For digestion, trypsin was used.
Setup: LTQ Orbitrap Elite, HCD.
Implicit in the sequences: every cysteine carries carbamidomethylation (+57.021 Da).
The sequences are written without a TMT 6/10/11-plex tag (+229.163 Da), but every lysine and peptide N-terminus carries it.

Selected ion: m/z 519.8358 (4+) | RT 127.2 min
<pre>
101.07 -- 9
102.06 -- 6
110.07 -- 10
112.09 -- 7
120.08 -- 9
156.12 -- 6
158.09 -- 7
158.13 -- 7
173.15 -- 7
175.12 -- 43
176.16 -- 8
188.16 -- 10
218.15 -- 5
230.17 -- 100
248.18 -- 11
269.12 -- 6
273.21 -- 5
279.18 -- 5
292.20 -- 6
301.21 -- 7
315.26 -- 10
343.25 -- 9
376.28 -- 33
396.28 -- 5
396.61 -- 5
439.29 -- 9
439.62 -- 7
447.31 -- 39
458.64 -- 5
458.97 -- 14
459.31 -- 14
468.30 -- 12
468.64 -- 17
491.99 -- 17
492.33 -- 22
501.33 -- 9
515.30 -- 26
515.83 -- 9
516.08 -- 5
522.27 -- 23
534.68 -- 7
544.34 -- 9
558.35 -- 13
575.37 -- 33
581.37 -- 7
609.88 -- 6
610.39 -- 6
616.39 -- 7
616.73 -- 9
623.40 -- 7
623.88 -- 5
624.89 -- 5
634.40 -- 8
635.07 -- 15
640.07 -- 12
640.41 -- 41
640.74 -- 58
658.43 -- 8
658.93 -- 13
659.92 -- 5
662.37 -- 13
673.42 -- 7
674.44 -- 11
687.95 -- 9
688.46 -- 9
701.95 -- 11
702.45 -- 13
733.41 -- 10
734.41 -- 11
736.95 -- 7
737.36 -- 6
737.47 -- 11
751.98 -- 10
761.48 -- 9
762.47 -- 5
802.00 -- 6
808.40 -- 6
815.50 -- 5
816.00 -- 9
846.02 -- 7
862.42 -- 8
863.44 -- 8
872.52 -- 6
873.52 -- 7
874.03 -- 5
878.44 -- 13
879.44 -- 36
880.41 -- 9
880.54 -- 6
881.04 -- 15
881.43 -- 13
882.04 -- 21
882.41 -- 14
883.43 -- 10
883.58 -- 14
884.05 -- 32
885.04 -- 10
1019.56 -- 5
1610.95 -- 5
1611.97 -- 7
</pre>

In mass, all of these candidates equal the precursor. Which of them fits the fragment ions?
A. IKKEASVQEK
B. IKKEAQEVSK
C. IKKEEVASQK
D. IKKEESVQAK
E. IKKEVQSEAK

IKKEESVQAK, option D.

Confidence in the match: 0.99
Fragment ions:
mz,ion
101.07,imm(Q)
102.06,imm(E)
230.17,intact tag
315.26,a1
343.25,b1
376.28,y1
396.28,b4^3
396.61,b4^3 M+1
439.29,b5^3
447.31,y2
468.30,b6^3
468.64,b6^3 M+1
501.33,b7^3
558.35,y3-17
575.37,y3
658.43,b5^2
674.44,y4
701.95,b6^2
702.45,b6^2 M+1
761.48,y5
1019.56,y7